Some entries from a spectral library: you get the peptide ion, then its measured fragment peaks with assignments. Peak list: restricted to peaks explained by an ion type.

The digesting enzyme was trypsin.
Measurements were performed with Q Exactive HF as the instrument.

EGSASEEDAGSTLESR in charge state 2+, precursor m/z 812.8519
    (159.076, 327) a(2)
    (169.061, 291) b(2)-18
    (175.119, 371) y(1)
    (187.070, 213) b(2)
    (189.088, 328) int(ST)
    (217.082, 259) int(SE)
    (256.092, 563) b(3)-18
    (262.151, 904) y(2)
    (274.103, 341) b(3)
    (327.129, 229) b(4)-18
    (692.359, 213) y(6)
    (749.384, 917) y(7)
    (820.412, 999) y(8)
    (935.434, 800) y(9)
    (1064.485, 540) y(10)
    (1193.538, 335) y(11)
    (1280.549, 523) y(12)
Confidence: almost certain, 99%

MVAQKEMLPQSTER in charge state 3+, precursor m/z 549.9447
    (175.119, 470) y(1)
    (203.121, 715) a(2)
    (231.117, 206) b(2)
    (457.241, 107) b(8)-18(2+)
    (492.242, 481) y(4)
    (602.283, 82) y(5)-18
    (603.274, 157) y(5)-17
    (620.299, 278) y(5)
    (669.349, 101) b(6)-18
    (687.346, 113) b(6)
    (717.352, 999) y(6)
    (961.474, 228) y(8)
    (1090.502, 125) y(9)
Confidence: almost certain, 99%